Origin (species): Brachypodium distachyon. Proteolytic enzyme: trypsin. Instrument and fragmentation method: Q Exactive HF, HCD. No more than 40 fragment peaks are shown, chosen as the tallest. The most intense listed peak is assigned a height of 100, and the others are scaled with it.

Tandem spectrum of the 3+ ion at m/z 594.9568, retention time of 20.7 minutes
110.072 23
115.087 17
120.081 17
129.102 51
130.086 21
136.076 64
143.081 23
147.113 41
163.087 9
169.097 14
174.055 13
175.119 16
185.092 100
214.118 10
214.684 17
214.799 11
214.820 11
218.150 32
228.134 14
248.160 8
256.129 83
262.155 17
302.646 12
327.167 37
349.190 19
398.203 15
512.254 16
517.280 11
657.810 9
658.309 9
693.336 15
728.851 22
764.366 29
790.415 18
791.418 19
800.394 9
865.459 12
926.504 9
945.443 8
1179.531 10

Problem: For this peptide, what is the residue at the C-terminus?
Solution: Lysine [K].

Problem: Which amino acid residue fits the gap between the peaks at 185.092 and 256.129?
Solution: The residue mass of alanine (A) is 71.037, which matches the gap of 71.037.

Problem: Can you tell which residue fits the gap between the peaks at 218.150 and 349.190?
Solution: It works out to 131.040, which fits methionine (M) (residue mass 131.040).

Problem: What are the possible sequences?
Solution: [Acetyl]-AAAAAAGTREEMVYMAK (prob. 0.99)

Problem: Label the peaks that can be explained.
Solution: 115.087 internal-AA-CO; 129.102 y1-H2O; 130.086 y1-NH3; 136.076 immonium Y; 143.081 internal-AA; 147.113 y1; 185.092 b2; 214.118 internal-AAA; 218.150 y2; 228.134 a3; 256.129 b3; 327.167 b4; 349.190 y3; 398.203 b5; 512.254 y4; 657.810 y11++; 658.309 y11++ isotope; 693.336 y12++; 728.851 y13++; 764.366 y14++

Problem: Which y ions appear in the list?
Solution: y1, y2, y3, y4, y11, y12, y13 and y14.

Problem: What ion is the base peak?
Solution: The identity of the m/z 185.092 peak is b2: the first 2 residues (AA), charge 1+.

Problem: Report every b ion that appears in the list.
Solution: b2, b3, b4 and b5.